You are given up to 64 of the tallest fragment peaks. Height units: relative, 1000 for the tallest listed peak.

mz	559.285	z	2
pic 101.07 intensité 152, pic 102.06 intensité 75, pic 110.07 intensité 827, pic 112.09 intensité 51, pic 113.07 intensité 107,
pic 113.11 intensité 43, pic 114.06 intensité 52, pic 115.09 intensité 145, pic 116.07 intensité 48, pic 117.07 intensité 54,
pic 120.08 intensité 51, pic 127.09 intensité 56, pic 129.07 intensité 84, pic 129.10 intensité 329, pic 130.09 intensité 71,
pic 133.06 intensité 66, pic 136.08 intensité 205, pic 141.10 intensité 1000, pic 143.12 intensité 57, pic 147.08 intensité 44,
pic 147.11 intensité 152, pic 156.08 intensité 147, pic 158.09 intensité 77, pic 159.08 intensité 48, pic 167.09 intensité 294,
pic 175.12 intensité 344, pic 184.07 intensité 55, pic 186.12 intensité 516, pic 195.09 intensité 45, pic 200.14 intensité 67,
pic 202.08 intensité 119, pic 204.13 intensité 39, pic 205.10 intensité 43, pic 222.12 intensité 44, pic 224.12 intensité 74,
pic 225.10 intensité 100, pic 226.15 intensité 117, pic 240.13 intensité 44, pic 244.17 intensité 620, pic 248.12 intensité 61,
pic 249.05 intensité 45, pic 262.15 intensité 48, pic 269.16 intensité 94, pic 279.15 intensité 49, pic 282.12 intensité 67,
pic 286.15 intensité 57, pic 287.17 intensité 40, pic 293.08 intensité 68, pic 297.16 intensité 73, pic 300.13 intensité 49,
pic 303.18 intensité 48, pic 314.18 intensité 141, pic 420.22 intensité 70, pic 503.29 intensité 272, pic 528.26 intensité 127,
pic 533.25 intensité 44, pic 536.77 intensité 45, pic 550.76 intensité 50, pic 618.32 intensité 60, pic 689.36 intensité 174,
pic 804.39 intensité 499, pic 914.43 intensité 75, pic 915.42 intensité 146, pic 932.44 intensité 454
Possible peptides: {"(+57.02)-KQDADSLQR": "strong"}
Calculated mass: 1116.5523 Da
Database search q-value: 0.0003
Protein: Farnesyl pyrophosphate synthase (FDPS, P14324)
Protein positions: 142-150
Observed mass: 1116.555 Da
Order taken from the database: S6-L7
Fragment annotation: {"Imm-Q": 101.07, "Imm-R-17": 112.09, "y1-17": 158.09, "y1": 175.12, "b1": 186.12, "y2-17": 286.15, "b2-17": 297.16, "y2": 303.18, "b2": 314.18, "y4": 503.29, "y5": 618.32, "y6": 689.36, "y7": 804.39, "y8-18": 914.43, "y8-17": 915.42, "y8": 932.44}

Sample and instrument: Origin (species): Homo sapiens. The study evaluates tape stripping of the stratum corneum as a non-invasive way to profile the skin proteome in actinic keratosis. Tape strips from lesional and normal skin of five patients were analysed by label-free LC-MS/MS, each in two technical replicate injections. Recorded for this sample: material: skin stratum corneum (tape strip); clinical group: actinic keratosis lesion. Proteolytic enzyme: trypsin. MS2 spectra: HCD, acquired on Q Exactive.